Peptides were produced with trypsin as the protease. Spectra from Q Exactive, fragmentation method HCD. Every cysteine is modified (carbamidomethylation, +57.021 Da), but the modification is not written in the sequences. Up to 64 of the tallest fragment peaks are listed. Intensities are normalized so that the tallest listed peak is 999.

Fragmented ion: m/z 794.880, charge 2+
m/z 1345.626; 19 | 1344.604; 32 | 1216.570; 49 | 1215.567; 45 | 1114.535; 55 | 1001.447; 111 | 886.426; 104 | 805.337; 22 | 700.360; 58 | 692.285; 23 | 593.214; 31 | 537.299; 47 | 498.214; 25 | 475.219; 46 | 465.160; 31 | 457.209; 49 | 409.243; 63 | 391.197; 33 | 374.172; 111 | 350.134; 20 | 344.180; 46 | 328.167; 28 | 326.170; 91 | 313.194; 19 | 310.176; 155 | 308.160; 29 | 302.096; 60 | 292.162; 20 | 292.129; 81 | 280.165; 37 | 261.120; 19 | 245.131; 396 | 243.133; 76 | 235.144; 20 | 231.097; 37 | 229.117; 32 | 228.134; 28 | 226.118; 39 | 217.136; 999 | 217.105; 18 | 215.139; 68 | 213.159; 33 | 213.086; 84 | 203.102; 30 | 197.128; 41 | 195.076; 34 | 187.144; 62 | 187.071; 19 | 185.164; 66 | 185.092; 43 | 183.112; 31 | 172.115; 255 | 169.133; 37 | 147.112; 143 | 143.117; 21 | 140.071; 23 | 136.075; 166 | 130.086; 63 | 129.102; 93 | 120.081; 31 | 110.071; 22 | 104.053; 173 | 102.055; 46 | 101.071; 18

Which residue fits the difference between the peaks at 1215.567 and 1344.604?
Gap 129.037: glutamate (E), residue mass 129.043.

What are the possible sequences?
MLETLDGEYQVYK
Confidence: 99%
Not ruled out: none

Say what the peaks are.
147.112 [y1], 310.176 [y2], 409.243 [y3], 537.299 [y4], 700.360 [y5], 886.426 [y7], 1001.447 [y8], 1114.535 [y9], 1215.567 [y10], 1344.604 [y11], 245.131 [b2], 374.172 [b3], 475.219 [b4], 129.102 [y1-H2O], 130.086 [y1-NH3], 292.162 [y2-H2O], 457.209 [b4-H2O], 217.136 [a2], 187.071 [internal GE], 187.144 [internal TL-CO], 197.128 [internal TL-H2O], 203.102 [internal ET-CO], 213.086 [internal ET-H2O], 215.139 [internal TL], 228.134 [internal QV], 229.117 [internal LD], 231.097 [internal ET], 243.133 [internal LE], 292.129 [internal YQ], 302.096 [internal DGE], 326.170 [internal LET-H2O], 344.180 [internal LET], 350.134 [internal GEY], 391.197 [internal YQV], 465.160 [internal DGEY], 101.071 [imm. Q], 102.055 [imm. E], 104.053 [imm. M], 136.075 [imm. Y], 1216.570 [y10 isotope]

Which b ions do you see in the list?
b2, b3 and b4.

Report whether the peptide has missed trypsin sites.
Zero missed sites.

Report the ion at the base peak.
The ion observed at m/z 217.136 is a2. It represents the first 2 residues (ML), charge 1+, minus CO.

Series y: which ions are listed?
y1, y2, y3, y4, y5, y7, y8, y9, y10 and y11.